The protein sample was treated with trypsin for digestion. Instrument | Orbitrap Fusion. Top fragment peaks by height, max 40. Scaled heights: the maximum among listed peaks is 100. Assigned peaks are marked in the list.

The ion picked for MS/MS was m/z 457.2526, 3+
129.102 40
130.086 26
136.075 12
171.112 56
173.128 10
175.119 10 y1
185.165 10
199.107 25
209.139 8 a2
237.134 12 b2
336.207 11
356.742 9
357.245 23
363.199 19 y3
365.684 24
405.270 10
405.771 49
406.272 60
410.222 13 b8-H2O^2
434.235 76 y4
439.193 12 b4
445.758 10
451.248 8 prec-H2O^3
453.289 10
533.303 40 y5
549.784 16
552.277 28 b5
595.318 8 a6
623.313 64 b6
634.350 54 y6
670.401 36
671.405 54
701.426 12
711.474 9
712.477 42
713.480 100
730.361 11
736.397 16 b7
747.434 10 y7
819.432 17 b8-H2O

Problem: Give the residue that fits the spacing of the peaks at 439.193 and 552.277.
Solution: Observed 113.084, residue mass 113.084, matched to leucine or isoleucine (L/I).

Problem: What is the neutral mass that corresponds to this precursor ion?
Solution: Taking the proton mass 1.00728 off the m/z and then multiplying by 3 gives 1368.736 Da.

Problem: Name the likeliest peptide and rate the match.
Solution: HVSDLALTVASTR [99%]